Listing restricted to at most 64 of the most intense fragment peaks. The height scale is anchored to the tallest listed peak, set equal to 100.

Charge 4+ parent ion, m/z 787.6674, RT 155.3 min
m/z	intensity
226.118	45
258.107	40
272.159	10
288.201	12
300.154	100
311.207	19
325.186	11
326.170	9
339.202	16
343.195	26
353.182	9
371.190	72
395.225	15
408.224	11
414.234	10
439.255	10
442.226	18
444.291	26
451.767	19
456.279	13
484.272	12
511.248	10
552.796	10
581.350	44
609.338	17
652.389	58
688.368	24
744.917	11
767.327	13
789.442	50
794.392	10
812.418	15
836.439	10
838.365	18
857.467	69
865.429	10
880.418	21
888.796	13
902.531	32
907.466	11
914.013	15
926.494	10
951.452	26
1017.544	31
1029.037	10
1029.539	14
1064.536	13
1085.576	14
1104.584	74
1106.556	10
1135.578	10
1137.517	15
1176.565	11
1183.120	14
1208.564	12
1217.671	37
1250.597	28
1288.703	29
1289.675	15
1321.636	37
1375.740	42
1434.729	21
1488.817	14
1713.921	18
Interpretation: IADALASAAGHLDDLPGALSALSDLHAHK[Formyl]LR
Confidence: 0.90
PTMs: formylation on K29
Chemical formula: C137H223N41O44
Calculated monoisotopic mass: 3146.6473 Da
Precursor error: -2.1 ppm
Matched intensity: 77%
Bond coverage: 20 of 30
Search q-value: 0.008
Precursor neutral mass: 3146.640 Da
Interpreted peaks: 226.118 is int. PGA, 258.107 is int. ADA, 272.159 is a3+, 288.201 is y2+, 300.154 is b3+, 326.170 is int. DLP, 339.202 is int. LPGA, 343.195 is a4+, 353.182 is b4-H2O+, 371.190 is b4+, 395.225 is y6++, 444.291 is y3+, 451.767 is y7++, 456.279 is a5+, 484.272 is b5+, 552.796 is y9++, 581.350 is y4+, 609.338 is y10++, 652.389 is y5+, 688.368 is y12++, 744.917 is y13++, 789.442 is y6+, 812.418 is y23+++, 857.467 is y16++, 888.796 is y26+++, 902.531 is y7+, 914.013 is y17++, 926.494 is y27+++, 1017.544 is y8+, 1029.037 is y19++, 1029.539 is y19++ iso1, 1085.576 is y20++, 1104.584 is y9+, 1217.671 is y10+, 1288.703 is y11+, 1321.636 is b14+, 1375.740 is y12+, 1434.729 is b15+, 1488.817 is y13+, 1713.921 is y16+

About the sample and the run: For digestion, trypsin was used. The data come from Q Exactive Plus.